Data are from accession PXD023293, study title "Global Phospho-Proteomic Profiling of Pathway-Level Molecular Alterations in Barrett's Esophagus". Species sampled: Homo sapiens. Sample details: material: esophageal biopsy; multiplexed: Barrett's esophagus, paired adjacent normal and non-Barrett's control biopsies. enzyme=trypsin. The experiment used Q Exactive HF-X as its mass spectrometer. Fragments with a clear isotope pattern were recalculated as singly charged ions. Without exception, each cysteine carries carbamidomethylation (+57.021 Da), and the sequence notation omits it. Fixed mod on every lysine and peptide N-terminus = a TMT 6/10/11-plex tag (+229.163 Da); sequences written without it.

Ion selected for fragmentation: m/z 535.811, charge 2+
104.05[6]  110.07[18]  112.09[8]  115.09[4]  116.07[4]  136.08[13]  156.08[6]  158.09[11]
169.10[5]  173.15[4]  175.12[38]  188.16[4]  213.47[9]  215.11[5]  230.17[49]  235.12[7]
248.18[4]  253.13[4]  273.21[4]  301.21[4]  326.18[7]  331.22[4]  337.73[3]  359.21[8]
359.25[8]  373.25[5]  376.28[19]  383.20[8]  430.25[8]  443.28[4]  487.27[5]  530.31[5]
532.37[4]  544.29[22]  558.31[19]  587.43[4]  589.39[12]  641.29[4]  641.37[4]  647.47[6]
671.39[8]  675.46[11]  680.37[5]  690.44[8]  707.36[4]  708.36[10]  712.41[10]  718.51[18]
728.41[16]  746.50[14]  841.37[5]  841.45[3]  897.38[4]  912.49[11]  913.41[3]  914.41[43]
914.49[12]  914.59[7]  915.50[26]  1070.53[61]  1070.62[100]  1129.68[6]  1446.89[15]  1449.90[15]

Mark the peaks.
m/z 175.12: y1 +R
m/z 641.37: y7
m/z 712.41: y8 +A
m/z 359.21: b1 +E
m/z 430.25: b2 +A
m/z 487.27: b3 +G
m/z 558.31: b4 +A
m/z 671.39: b5 +L
m/z 728.41: b6 +G
m/z 158.09: y1-NH3
m/z 326.18: y3-NH3
m/z 383.20: y4-NH3
m/z 331.22: a1
m/z 530.31: a4
m/z 1070.62: precursor
m/z 112.09: imm(R-NH3)
m/z 230.17: whole tag

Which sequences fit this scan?
EAGALGPAR (firm, 99%)

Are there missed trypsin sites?
There are none.